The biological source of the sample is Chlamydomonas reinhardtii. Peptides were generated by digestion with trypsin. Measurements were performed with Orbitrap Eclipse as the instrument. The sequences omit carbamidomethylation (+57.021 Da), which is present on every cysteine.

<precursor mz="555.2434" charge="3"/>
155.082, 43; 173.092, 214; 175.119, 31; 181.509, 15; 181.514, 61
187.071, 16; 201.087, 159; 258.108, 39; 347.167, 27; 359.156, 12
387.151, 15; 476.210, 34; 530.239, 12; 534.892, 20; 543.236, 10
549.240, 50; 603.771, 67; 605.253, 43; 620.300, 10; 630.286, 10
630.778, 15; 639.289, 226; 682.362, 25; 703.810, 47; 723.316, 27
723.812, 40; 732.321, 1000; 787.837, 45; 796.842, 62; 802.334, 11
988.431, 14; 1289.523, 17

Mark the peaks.
m/z 173.092: a2
m/z 175.119: y1
m/z 187.071: int EG
m/z 201.087: b2
m/z 258.108: b3
m/z 347.167: y3
m/z 359.156: a4
m/z 387.151: b4
m/z 476.210: y4
m/z 530.239: b10(2+)
m/z 549.240: parent-18(3+)
m/z 603.771: y10(2+)
m/z 605.253: y5
m/z 630.286: y11-18(2+)
m/z 630.778: y11-17(2+)
m/z 639.289: y11(2+)
m/z 703.810: y12(2+)
m/z 723.316: y13-18(2+)
m/z 723.812: y13-17(2+)
m/z 732.321: y13(2+)
m/z 787.837: y14-18(2+)
m/z 796.842: y14(2+)

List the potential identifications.
AEGEASRETQEEGDR (very high)